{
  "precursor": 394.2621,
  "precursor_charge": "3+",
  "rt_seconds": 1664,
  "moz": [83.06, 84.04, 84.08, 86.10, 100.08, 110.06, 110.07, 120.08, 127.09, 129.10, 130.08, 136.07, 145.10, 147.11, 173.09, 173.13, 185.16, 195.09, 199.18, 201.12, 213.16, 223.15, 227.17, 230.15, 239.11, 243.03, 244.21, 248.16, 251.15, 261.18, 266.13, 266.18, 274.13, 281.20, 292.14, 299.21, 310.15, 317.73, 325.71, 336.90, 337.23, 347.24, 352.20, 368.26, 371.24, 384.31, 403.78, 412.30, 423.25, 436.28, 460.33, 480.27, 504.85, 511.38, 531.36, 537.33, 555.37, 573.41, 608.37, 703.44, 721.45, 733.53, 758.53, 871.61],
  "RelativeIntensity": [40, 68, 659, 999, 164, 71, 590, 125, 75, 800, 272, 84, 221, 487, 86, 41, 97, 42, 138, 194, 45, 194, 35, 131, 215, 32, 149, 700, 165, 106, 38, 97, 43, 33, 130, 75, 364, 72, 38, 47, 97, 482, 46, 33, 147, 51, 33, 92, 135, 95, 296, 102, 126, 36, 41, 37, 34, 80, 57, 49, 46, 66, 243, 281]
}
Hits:
1. ATHIGKLIVTK (99%)
Precursor error: +25.8 ppm
Share of listed intensity explained: 77%
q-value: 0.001
Source protein: Coagulation factor XIII A chain (F13A1, P00488)
Observed mass: 1179.764 Da
Peak annotations:
immonium K-NH3 84.08
immonium L/I 86.10
immonium H 110.07
y1-H2O 129.10
y1-NH3 130.08
a2 145.10
y1 147.11
b2 173.09
y2-H2O 230.15
internal TH 239.11
y2 248.16
internal HI 251.15
b3-H2O 292.14
internal IGK 299.21
b3 310.15
y9³⁺ 336.90
y3 347.24
b7-H2O²⁺ 352.20
y7-NH3²⁺ 371.24
internal IGKL 412.30
b4 423.25
internal HIGK 436.28
y4 460.33
b5 480.27
y9²⁺ 504.85
y10²⁺ 555.37
y5 573.41
b6 608.37
b7-H2O 703.44
b7 721.45
y7 758.53
y8 871.61

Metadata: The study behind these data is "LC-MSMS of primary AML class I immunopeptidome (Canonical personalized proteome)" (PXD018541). In terms of species, the sample is from Homo sapiens. The peptides were not produced by a protease digestion step. The mass spectrometer used for acquisition was Q Exactive HF.